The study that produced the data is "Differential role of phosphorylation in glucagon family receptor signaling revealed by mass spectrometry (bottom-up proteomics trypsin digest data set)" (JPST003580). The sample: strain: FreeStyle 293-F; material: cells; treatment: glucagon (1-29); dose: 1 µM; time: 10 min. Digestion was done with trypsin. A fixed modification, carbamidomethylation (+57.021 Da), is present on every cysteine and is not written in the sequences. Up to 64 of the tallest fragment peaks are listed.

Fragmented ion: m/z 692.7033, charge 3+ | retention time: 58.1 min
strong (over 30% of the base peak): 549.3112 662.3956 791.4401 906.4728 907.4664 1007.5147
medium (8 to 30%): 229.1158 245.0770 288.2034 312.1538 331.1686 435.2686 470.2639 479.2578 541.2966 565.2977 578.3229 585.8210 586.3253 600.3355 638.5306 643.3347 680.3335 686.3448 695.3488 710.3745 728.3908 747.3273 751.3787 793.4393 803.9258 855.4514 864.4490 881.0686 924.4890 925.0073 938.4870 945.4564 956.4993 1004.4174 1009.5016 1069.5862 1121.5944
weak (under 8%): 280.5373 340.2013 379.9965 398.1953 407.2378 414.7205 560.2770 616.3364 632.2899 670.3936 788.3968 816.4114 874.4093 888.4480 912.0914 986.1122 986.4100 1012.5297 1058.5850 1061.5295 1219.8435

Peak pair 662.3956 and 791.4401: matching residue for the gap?
The gap equals 129.0445 and corresponds to glutamate (E), which has a residue mass of 129.0426.

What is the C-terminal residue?
R, that is, arginine.

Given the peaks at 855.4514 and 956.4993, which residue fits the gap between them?
Gap 101.0479: threonine (T), residue mass 101.0477.

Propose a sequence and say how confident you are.
VELQAKADTLTDEINFLR
P(correct): 99%

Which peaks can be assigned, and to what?
b2 = 229.1158; int DE = 245.0770; y2 = 288.2034; y3 = 435.2686; b4 = 470.2639; b5 = 541.2966; y4 = 549.3112; b11(2+) = 585.8210; b12(2+) = 643.3347; y5 = 662.3956; y12-18(2+) = 695.3488; y6 = 791.4401; y14(2+) = 803.9258; b8 = 855.4514; y7-18 = 888.4480; y7 = 906.4728; y16(2+) = 924.4890; b9-18 = 938.4870; b9 = 956.4993; y8 = 1007.5147; b10 = 1069.5862

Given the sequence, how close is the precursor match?
The theoretical value, m/z 692.7039, yields a relative error of -0.9 ppm.